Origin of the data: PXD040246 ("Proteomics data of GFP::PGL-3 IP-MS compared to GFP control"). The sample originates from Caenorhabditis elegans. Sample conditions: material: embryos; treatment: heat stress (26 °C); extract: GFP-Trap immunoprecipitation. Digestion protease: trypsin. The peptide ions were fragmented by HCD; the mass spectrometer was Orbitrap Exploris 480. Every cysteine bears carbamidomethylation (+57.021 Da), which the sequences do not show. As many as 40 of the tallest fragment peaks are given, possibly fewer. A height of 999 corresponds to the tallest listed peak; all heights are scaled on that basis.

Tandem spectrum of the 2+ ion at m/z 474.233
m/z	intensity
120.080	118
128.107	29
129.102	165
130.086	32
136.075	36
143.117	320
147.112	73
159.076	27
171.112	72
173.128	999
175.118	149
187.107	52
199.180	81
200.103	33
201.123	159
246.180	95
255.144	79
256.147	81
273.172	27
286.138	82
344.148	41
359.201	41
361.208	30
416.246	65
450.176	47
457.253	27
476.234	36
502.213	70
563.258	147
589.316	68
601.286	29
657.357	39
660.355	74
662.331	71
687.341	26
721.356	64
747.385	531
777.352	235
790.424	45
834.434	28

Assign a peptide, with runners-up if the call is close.
1) GIDVICDR, 99%

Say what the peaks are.
a2 = 143.117, b2 = 171.112, y1 = 175.118, b3 = 286.138, y3 = 450.176, y4 = 563.258, y5 = 662.331, y6 = 777.352

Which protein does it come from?
Thymidylate kinase (dtmk-1, Q22018), residues 101 to 108.